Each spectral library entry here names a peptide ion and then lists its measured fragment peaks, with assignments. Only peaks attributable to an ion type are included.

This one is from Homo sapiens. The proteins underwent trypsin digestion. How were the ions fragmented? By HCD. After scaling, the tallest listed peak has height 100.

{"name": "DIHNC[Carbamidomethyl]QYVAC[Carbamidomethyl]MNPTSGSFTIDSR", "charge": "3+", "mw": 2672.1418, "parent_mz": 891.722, "Mz": [104.053, 133.043, 136.076, 171.113, 175.118, 232.075, 262.151, 366.178, 377.179, 406.122, 466.189, 480.220, 515.727, 551.244, 584.285, 591.312, 738.376, 768.306, 825.411, 882.433, 931.369, 969.461, 1030.439, 1070.511, 1101.476, 1149.551, 1167.563, 1261.511, 1281.601], "h": [17, 34, 24, 17, 14, 25, 91, 13, 19, 18, 19, 12, 14, 14, 34, 20, 20, 32, 23, 58, 56, 58, 47, 29, 41, 19, 100, 19, 19], "assignment": ["imm. M", "imm. C(cam)", "imm. Y", "internal VA", "y1", "internal AC[Carbamidomethyl]", "y2", "b3", "y3", "internal C[Carbamidomethyl]MN", "b7++", "b4", "b8++", "b9++", "y11++", "y5", "y6", "b6", "y7", "y8", "b7", "y9", "b8", "y10", "b9", "y11-H2O", "y11", "b10", "y12"]}
Estimated probability: 99%

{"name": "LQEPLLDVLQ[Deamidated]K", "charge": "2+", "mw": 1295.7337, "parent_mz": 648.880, "Mz": [214.157, 225.125, 242.152, 258.108, 276.156, 354.168, 371.195, 463.785, 488.308, 583.333, 592.337, 603.338, 640.363, 926.562, 1055.607], "h": [4, 20, 97, 8, 3, 8, 66, 8, 7, 7, 3, 10, 10, 100, 69], "assignment": ["a2", "b2-NH3", "b2", "internal QE", "y2", "b3-NH3", "b3", "y8++", "y4", "y10-H2O++", "y10++", "y5", "p-NH3++", "y8", "y9"]}
Estimated probability: 99%